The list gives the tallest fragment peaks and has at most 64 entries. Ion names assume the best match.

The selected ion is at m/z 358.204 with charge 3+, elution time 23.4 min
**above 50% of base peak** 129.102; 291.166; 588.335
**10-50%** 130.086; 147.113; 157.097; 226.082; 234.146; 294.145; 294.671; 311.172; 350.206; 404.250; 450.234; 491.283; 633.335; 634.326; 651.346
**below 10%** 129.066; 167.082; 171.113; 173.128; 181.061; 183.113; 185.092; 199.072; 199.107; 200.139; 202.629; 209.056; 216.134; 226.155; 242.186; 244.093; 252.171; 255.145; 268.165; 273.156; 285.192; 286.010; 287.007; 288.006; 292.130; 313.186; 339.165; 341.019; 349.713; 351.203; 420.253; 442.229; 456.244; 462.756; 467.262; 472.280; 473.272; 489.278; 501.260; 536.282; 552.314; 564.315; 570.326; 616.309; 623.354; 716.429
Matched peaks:
y1 +K	147.113
y2 +S	234.146
y3 +G	291.166
y4 +L	404.250
y4++	202.629
y5 +S	491.283
y6 +P	588.335
y6++	294.671
y7 +K	716.429
y9++ +NI	472.280
b2 +EN	244.093
y1-H2O	129.102
y1-NH3	130.086
y2-H2O	216.134
y3-H2O	273.156
y5-H2O	473.272
y6-H2O	570.326
y7-H2O++	349.713
y7-NH3++	350.206
b2-H2O	226.082
b3-H2O	339.165
b4-H2O	467.262
b5-H2O	564.315
b6-H2O	651.346
int PS-CO	157.097
int PS-H2O	167.082
int LG	171.113
int PS	185.092
int KP	226.155
int IK	242.186
int KPS	313.186
int PSLGS	442.229
Hits:
  ENIKPSLGSK [99%]
Intensity explained: 76% | Cleavages seen: 9 of 9 | Residues the ladder does not order: none

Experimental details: The sample is from Homo sapiens. The enzyme used for digestion was trypsin. The experiment used HCD for fragmentation.